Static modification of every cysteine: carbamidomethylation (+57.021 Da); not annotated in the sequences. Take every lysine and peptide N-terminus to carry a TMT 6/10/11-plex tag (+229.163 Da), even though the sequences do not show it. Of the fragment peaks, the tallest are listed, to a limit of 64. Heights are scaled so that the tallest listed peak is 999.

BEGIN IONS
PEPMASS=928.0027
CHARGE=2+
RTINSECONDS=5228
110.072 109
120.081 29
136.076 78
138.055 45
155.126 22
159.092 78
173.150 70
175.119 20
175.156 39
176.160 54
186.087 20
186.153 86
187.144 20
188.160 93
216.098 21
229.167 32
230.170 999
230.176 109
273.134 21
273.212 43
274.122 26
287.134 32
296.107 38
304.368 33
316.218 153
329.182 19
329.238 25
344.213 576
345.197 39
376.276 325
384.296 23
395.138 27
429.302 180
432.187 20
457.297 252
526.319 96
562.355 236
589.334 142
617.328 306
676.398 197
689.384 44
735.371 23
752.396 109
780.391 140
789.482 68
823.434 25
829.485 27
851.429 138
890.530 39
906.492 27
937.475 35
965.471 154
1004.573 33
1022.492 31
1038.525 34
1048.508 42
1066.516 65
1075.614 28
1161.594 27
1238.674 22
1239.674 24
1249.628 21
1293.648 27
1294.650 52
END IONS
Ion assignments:
y1 +K 376.276
y2 +W 562.355
y3 +N 676.398
y4 +I 789.482
y5 +T 890.530
y6 +N 1004.573
y7 +A 1075.614
y8 +Y 1238.674
b1 +N 344.213
b2 +L 457.297
b3 +C 617.328
b4 +Y 780.391
b5 +A 851.429
b6 +N 965.471
b7 +T 1066.516
b9 +IN 1293.648
b7-18 1048.508
b8-18 1161.594
a1 316.218
a2 429.302
a3 589.334
a4 752.396
a5 823.434
a6 937.475
a7 1038.525
AN internal 186.087
NT internal 216.098
LC internal 274.122
ANT internal 287.134
NTI internal 329.182
CYA internal 395.138
Imm-Y 136.076
Imm-W 159.092
whole tag 230.170
y8+i 1239.674
What it could be:
1. NLCYANTINWK (confidence 0.99)
Calculated monoisotopic mass: 1853.9864 Da | Mass error: +2.4 ppm | Intensity explained: 78% | Cleavages seen: 10 of 10 | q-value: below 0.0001 | Source protein: Epidermal growth factor receptor (EGFR, P00533) | Protein positions: 468-478 | Organism: Homo sapiens | Precursor neutral mass: 1853.991 Da

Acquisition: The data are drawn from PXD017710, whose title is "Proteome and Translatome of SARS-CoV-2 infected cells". The sample was sourced from Homo sapiens. Recorded for this sample: run type: fraction series; material: cells; fraction: 7. Proteolysis was carried out with trypsin. Instrument used: Q Exactive HF. Fragmentation used: HCD.